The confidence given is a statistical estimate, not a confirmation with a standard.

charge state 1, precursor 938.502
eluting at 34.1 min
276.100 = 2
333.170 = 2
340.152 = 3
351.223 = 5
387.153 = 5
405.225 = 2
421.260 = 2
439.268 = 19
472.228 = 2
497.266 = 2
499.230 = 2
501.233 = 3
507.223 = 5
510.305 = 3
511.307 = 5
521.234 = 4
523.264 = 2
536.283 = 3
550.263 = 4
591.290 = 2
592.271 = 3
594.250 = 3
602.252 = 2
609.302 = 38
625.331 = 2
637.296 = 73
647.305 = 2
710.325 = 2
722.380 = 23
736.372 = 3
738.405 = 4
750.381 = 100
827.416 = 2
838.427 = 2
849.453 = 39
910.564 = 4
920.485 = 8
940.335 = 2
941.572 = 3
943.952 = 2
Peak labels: 439.268 (y4), 510.305 (y5 +A), 625.331 (y6 +D), 637.296 (b6), 750.381 (b7 +L), 849.453 (b8 +V), 421.260 (y4-18), 609.302 (a6), 722.380 (a7), 920.485 (precursor-18)
Best candidate: AEIDAHLVA
Probability correct: 99%
Modified residues: none | Matched intensity: 78% | Bond coverage: 6 of 8 | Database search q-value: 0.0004 | Protein match: Proteasome subunit alpha type-6 (PSMA6, P60900) | Order not fixed by the main ion series: A1-I3

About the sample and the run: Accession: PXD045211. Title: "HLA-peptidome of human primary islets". The sample analysed here came from Homo sapiens. Conditions of this sample: material: pancreatic islets; clinical group: non-diabetic donor; treatment: none (untreated); extract: HLA class I-bound peptides (W6/32 immunoprecipitation). No protease digestion was performed before the peptides were measured. The peptides were measured on timsTOF SCP.